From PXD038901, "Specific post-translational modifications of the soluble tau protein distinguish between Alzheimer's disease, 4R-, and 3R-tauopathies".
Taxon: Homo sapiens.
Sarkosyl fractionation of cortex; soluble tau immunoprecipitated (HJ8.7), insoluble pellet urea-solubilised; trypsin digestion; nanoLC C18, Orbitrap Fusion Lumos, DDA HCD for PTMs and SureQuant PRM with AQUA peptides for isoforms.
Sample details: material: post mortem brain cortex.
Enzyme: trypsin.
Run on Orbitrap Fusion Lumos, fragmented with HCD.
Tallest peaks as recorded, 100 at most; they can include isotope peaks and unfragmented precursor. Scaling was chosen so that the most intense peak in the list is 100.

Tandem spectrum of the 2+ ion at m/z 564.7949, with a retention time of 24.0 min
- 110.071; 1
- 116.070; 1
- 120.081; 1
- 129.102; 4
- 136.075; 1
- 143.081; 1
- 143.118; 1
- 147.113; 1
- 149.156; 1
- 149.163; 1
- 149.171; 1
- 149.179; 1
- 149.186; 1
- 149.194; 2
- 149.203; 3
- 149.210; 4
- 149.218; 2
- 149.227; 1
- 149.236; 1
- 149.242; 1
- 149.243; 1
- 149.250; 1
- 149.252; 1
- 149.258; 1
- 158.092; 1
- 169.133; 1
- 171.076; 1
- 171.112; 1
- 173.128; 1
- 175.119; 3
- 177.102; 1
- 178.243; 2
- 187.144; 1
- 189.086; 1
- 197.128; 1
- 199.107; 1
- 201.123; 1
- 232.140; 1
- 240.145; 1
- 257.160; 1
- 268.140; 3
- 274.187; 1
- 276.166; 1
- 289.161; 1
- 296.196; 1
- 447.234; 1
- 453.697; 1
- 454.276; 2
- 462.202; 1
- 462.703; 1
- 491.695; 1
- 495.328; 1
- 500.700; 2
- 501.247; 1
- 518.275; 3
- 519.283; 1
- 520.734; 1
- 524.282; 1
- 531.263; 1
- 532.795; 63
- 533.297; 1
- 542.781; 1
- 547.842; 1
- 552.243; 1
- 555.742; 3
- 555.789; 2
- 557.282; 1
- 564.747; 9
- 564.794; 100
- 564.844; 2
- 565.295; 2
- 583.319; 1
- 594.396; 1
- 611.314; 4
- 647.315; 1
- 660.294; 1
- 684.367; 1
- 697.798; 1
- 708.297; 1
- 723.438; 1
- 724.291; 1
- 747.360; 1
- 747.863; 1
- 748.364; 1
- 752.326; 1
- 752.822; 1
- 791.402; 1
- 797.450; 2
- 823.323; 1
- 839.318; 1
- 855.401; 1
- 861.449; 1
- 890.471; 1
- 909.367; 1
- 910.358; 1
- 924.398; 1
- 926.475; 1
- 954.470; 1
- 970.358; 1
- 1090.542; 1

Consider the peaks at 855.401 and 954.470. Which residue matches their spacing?
Between the peaks lies a gap of 99.069, matching valine (V), for which the residue mass is 99.068.

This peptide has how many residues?
It contains 9 residues.

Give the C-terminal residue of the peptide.
Residue: arginine (R).

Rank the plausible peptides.
(-17.03)-QRLTEPM(+15.99)VR [99%]

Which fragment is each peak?
  158.092 y1-NH3
  175.119 y1
  240.145 a2
  257.160 y2-NH3
  268.140 b2
  274.187 y2
  454.276 y4-CH4SO
  501.247 y4-NH3
  518.275 y4
  532.795 precursor-CH4SO++
  533.297 precursor-CH4SO++ 13C
  555.789 precursor-H2O++
  564.794 precursor++
  565.295 precursor++ 13C
  583.319 a5
  611.314 b5
  647.315 y5
  684.367 y6-CH4SO
  748.364 y6
  791.402 b7-CH4SO
  797.450 y7-CH4SO
  855.401 b7
  861.449 y7
  890.471 b8-CH4SO
  926.475 a8
  954.470 b8

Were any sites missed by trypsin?
The peptide has 1, after R2.

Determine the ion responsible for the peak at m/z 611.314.
For m/z 611.314, the assignment is b5: the first 5 residues (QRLTE), charge 1+.